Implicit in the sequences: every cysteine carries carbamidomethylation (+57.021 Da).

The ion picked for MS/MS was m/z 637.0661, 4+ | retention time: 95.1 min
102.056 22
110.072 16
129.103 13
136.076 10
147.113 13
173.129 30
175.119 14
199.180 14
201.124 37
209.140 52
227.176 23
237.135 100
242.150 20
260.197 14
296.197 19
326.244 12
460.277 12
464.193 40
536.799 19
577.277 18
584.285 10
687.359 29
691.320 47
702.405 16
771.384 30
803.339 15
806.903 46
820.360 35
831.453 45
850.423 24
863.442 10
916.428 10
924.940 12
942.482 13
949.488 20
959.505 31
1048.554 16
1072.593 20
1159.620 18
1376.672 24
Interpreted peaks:
175.119 y1
464.193 y3
577.277 y4
691.320 y5
820.360 y6
924.940 y15^2+
237.135 b2
584.285 b5
771.384 b13^2+
806.903 b14^2+
863.442 b15^2+
803.339 y6-NH3
916.428 y7-NH3
209.140 a2
102.056 E immonium
110.072 H immonium
136.076 Y immonium
Likeliest peptide: HVPYSLSETRLEEALENLCER
Estimated probability: 99%
PTMs: only the fixed ones; Mass error: +2.9 ppm; Explained intensity: 50%; Bond coverage: 10 of 20; Observed mass: 2544.235 Da
Likely co-fragmented peptide: LSLQEELAELK [z=2] - y1 147.113, b2 201.124, y2 260.197, y4 460.277, y6 702.405, y8 959.505, y9 1072.593, y10 1159.620

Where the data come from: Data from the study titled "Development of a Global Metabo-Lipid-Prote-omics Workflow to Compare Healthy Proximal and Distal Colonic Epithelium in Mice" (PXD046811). Sample from Mus musculus. Sample conditions: genotype: wild type; health: healthy. Protease: trypsin. Measured on Q Exactive HF-X (HCD).